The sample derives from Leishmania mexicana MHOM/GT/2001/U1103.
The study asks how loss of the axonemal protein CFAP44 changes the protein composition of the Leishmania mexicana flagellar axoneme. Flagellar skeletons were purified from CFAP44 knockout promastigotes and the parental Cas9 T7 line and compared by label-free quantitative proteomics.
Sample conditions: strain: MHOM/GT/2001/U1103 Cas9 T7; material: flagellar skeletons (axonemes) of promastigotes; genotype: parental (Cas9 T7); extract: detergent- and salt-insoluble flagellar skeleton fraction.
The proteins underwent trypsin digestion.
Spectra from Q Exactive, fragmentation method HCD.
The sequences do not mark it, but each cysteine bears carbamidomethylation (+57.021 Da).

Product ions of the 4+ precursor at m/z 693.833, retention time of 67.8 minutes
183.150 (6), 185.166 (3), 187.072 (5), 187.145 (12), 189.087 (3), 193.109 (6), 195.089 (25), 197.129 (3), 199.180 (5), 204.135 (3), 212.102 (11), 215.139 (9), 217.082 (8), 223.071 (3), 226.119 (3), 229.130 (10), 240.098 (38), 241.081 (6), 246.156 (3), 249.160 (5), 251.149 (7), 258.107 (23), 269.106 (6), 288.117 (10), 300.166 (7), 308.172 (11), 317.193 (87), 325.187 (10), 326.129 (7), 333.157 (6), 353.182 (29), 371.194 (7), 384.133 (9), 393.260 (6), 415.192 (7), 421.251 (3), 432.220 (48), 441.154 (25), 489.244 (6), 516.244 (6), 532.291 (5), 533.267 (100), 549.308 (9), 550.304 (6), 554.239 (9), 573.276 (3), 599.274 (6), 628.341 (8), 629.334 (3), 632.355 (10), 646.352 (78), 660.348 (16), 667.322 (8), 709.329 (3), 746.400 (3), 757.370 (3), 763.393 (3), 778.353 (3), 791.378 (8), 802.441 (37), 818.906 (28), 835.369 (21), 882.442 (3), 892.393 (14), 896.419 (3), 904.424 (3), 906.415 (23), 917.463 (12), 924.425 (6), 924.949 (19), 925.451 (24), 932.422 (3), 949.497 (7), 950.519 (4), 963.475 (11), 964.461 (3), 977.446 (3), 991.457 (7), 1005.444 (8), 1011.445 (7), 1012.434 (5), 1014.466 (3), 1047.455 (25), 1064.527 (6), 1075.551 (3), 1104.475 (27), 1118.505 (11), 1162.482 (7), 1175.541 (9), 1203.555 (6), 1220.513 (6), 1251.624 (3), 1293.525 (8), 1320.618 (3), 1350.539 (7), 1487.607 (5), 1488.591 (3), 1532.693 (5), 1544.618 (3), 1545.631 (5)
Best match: EQLLGHMDPDTREWFDGVLTDAAR - secure, 99%
Modified residues: none
Monoisotopic mass: 2771.2973 Da
Backbone bonds with an ion: 12 of 23
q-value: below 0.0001
From protein: Cytoplasmic dynein 2 heavy chain 1 (LMXM_33_4160, E9B5L1)
Location: 1984-2007
Protein's organism: Leishmania mexicana
Neutral mass: 2771.303 Da
Stretches of unproven order: E1-Q2, L4-D8, P9-D10, T11-W14, G17-V18, A23-R24
Marked peaks: {"y5": 533.27, "y3": 317.19, "y6": 646.35, "y4": 432.22, "b2-H2O": 240.10, "y8": 802.44, "b3-H2O": 353.18, "y14++": 818.91, "GHMD internal": 441.15, "GH internal": 195.09, "y16++ isotope": 925.45, "b2": 258.11, "b8-H2O": 906.42, "y16++": 924.95, "b6-H2O": 660.35, "LT-CO internal": 187.15, "y9": 917.46, "LGH internal": 308.17, "TDA internal": 288.12, "y2-NH3": 229.13, "HMD internal": 384.13, "LT internal": 215.14, "DT internal": 217.08, "y6-H2O": 628.34, "b17-H2O++": 1005.44, "GHM internal": 326.13, "b3": 371.19, "y3-NH3": 300.17, "y4-NH3": 415.19, "HM internal": 269.11, "b8": 924.43, "y10": 1064.53, "y5-NH3": 516.24, "PDTRE internal": 599.27, "b11-NH3": 1220.51, "b2-NH3": 241.08, "DA internal": 187.07, "DT-CO internal": 189.09, "y2": 246.16, "LT-H2O internal": 197.13, "TREW internal": 573.28}